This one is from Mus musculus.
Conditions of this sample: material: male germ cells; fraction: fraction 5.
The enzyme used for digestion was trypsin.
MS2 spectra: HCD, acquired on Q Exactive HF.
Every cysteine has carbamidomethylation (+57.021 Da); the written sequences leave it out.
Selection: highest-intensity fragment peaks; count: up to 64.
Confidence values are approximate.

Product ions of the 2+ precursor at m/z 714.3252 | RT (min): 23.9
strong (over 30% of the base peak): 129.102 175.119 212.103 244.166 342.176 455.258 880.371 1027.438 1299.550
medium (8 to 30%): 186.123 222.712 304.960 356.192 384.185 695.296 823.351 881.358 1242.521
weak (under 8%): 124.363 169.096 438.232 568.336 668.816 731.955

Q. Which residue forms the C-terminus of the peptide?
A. Arginine (R)

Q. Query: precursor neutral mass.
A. It comes to 1426.636 Da, via (m/z − 1.00728) × 2.

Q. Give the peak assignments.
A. b2-NH3 169.096; y1 175.119; b2 186.123; b4-NH3 384.185; y5 695.296; y6 823.351; y7 880.371; y8 1027.438; y10 1242.521; y11 1299.550

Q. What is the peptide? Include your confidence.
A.
1. KGSQFGQSCCLR (99%)

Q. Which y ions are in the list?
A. y1, y5, y6, y7, y8, y10 and y11.

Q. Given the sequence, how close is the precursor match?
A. The expected m/z is 714.3296, making the error -6.1 ppm.